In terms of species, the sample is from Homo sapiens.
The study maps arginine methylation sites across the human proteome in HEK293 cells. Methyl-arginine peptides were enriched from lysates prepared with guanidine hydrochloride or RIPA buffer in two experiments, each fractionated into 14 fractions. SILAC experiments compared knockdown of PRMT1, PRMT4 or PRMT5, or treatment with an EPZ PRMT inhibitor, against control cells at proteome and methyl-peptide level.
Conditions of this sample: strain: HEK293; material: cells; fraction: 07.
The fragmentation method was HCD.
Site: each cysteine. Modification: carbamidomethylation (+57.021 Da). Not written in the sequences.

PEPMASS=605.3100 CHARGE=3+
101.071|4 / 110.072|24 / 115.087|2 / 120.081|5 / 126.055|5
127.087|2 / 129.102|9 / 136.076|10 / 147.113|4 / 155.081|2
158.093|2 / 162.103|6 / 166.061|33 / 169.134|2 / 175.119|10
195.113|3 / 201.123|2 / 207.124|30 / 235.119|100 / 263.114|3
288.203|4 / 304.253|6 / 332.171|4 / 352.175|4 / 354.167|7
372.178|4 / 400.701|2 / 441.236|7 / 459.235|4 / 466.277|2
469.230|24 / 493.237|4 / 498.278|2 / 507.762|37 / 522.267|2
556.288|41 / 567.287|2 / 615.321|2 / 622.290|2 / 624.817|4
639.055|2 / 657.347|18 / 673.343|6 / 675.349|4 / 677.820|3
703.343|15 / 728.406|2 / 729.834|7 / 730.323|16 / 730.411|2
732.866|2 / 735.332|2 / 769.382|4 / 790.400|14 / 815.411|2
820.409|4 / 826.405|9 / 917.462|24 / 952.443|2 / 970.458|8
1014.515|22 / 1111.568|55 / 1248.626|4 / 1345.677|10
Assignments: {"imm(H)": 110.072, "imm(F)": 120.081, "imm(Y)": 136.076, "y1-NH3": 158.093, "y1": 175.119, "internal-PP": 195.113, "a2": 207.124, "b2": 235.119, "b3": 332.171, "b6++": 352.175, "internal-HPH": 372.178, "b7++": 400.701, "a4": 441.236, "y7++": 459.235, "b4": 469.230, "y8++": 507.762, "y9++": 556.288, "y10++": 624.817, "y5": 657.347, "y11++": 673.343, "a6": 675.349, "b6": 703.343, "y12-H2O++": 732.866, "y13++": 790.400, "y6": 820.409, "y7": 917.462, "y8": 1014.515, "y9": 1111.568, "y10": 1248.626, "y11": 1345.677}
Possible peptides: {"PHPHPHPPPYPHFTR": "confident, 99%"}
Monoisotopic mass: 1812.8961 Da
Precursor mass error: +6.7 ppm
Share of listed intensity explained: 75%
Bonds covered: 10 of 14
From protein: Scaffold attachment factor B2 (SAFB2, Q14151)
Residues: 937-951
Measured neutral mass: 1812.908 Da
Stretches of unproven order: P1-H2, P11-T14